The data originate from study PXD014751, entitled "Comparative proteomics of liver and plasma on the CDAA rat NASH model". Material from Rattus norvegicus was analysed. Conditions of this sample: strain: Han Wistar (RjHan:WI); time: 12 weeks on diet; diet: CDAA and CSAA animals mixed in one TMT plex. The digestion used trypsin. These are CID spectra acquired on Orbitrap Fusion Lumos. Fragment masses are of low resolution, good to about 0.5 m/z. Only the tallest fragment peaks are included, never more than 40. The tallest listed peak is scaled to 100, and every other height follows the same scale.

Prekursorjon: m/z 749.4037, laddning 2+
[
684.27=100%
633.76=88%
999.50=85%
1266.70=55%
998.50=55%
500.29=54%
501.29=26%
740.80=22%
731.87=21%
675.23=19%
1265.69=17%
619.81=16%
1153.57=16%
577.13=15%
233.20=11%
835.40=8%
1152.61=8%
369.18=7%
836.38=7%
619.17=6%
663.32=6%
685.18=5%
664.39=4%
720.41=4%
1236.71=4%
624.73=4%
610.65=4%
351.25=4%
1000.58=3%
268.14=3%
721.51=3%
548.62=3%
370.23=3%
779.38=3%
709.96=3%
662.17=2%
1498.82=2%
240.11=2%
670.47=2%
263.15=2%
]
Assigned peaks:
233.20 → y2
500.29 → y5
663.32 → y6
720.41 → b4
835.40 → b5
998.50 → b6
1152.61 → b8
1265.69 → b9
Suggested sequence: [TMT6plex]-TELFDYPGITL
Posterior probability: 0.99
PTMs: a TMT 6/10/11-plex tag on the N-terminus
Elemental formula: C68[13C]4H109N12[15N]O21
Calculated monoisotopic mass: 1496.7966 Da
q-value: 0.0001
Protein: Dehydrogenase/reductase (SDR family) member 7 (Dhrs7l1, Q6I7R1)
Position in protein: 218-228
Cleavage: one end was not made by the enzyme
Order not shown by the fragments: T1-F4, P7-G8, T10-L11